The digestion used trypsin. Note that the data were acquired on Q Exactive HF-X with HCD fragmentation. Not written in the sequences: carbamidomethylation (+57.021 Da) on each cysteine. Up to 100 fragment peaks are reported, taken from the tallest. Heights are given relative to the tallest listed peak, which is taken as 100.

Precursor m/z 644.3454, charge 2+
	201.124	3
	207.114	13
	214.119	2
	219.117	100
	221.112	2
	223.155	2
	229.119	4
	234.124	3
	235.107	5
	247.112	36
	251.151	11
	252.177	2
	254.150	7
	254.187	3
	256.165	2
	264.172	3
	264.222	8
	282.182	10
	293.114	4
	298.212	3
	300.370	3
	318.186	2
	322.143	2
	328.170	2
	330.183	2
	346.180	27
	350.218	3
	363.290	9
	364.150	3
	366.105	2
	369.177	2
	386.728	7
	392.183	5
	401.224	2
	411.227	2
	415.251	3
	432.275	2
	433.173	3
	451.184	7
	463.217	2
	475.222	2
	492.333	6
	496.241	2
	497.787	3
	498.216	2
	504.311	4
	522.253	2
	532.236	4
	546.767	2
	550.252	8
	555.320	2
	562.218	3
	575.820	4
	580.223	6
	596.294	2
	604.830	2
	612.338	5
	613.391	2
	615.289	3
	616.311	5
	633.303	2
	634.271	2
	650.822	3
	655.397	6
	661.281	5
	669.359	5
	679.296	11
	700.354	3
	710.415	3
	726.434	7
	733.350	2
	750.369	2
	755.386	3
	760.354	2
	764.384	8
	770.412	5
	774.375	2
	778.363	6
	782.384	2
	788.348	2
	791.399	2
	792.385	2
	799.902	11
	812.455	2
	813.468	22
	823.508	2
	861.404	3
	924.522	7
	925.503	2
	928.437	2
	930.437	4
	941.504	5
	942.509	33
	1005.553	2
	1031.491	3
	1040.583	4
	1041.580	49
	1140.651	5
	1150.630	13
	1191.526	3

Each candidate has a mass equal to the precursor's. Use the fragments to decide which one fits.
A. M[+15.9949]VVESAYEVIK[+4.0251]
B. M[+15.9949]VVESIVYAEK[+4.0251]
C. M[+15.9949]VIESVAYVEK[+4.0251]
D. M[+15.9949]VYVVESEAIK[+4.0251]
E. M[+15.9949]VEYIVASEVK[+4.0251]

Answer: A, M[+15.9949]VVESAYEVIK[+4.0251].

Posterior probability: 99%
Marked peaks: internal-VE-CO at 201.12, internal-AY-CO at 207.11, a2 at 219.12, internal-VE at 229.12, internal-AY at 235.11, b2 at 247.11, y2 at 264.22, b3-CH4SO at 282.18, internal-YE at 293.11, a3 at 318.19, b3-H2O at 328.17, b3 at 346.18, y3 at 363.29, internal-AYE at 364.15, internal-YEV at 392.18, b4-CH4SO at 411.23, internal-ESAY at 451.18, internal-AYEV at 463.22, b4 at 475.22, y4 at 492.33, y5 at 655.40, y6 at 726.43, y7 at 813.47, b8-CH4SO at 861.40, y8 at 942.51, y9 at 1041.58, y10 at 1140.65